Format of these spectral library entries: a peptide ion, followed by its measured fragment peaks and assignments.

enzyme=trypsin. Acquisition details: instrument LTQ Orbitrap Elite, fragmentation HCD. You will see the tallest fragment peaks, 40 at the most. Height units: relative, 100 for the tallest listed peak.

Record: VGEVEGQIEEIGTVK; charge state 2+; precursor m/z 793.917
[129.10,7] a2
[147.11,8] y1
[157.10,23] b2
[183.11,7] internal TV-H2O
[187.07,16] internal GE
[201.12,12] internal TV
[229.12,19] internal EV
[246.18,6] y2
[258.14,11] a3
[286.14,100] b3
[297.12,5] internal EGQ-H2O
[315.13,6] internal EGQ
[347.23,6] y3
[357.21,18] a4
[370.16,5]
[385.21,17] b4
[397.17,5]
[404.25,31] y4
[414.20,4] internal VEGQ
[415.18,19] internal GEVE
[486.26,5] a5
[514.25,9] b5
[517.33,19] y5
[557.25,4]
[646.38,18] y6
[699.33,7] b7
[757.41,6] y7-H2O
[775.42,42] y7
[785.40,4] precursor-NH3 2+
[888.50,43] y8
[999.54,7] y9-NH3
[1016.56,15] y9
[1038.52,4]
[1055.58,6] y10-H2O
[1056.56,10] y10-NH3
[1073.58,100] y10
[1184.61,16] y11-H2O
[1202.62,92] y11
[1301.69,25] y12
[1487.75,7] y14
Reliability: 0.99

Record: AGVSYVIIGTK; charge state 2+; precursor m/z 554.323
[120.08,11]
[129.10,15] y1-H2O
[136.08,14] immonium Y
[143.12,8] internal IG-CO
[147.11,8] y1
[159.09,4]
[171.11,6] internal IG
[173.13,6]
[175.12,9]
[183.11,5]
[187.11,8] internal VS
[197.13,4]
[210.02,5]
[215.14,10]
[223.11,4] internal SY-CO
[228.13,14] b3
[248.16,4] y2
[251.10,5] internal SY
[297.15,6] b4-H2O
[305.18,16] y3
[315.16,7] b4
[350.17,7] internal VSY
[418.27,18] y4
[463.25,8] internal SYVI
[472.29,6]
[523.26,4]
[531.35,17] y5
[591.29,5]
[605.29,6]
[630.42,33] y6
[631.43,9]
[752.36,12]
[772.42,4]
[793.48,39] y7
[842.49,4]
[862.50,6] y8-H2O
[865.44,7]
[880.51,100] y8
[979.58,4] y9
[1036.60,7] y10
Reliability: 0.99

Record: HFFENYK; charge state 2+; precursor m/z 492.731
[120.08,25] immonium F
[127.09,10]
[129.07,9]
[129.10,31] y1-H2O
[130.09,13] y1-NH3
[136.08,27] immonium Y
[147.11,23] y1
[166.08,14]
[171.15,12]
[175.12,20]
[178.05,24]
[183.11,13]
[210.02,9]
[223.11,8]
[228.13,26]
[257.14,19] a2
[260.20,8]
[267.11,10]
[285.13,21] b2
[288.20,8]
[336.20,15]
[544.32,23]
[574.32,10]
[590.27,9]
[600.34,10]
[659.35,91]
[671.38,21]
[672.38,11]
[675.29,9] b5
[700.33,18] y5
[719.41,17]
[726.32,15]
[758.42,100]
[769.42,9]
[770.45,9]
[802.36,12]
[830.43,12]
[847.40,23] y6
[848.42,18]
[857.48,17]
Reliability: 0.98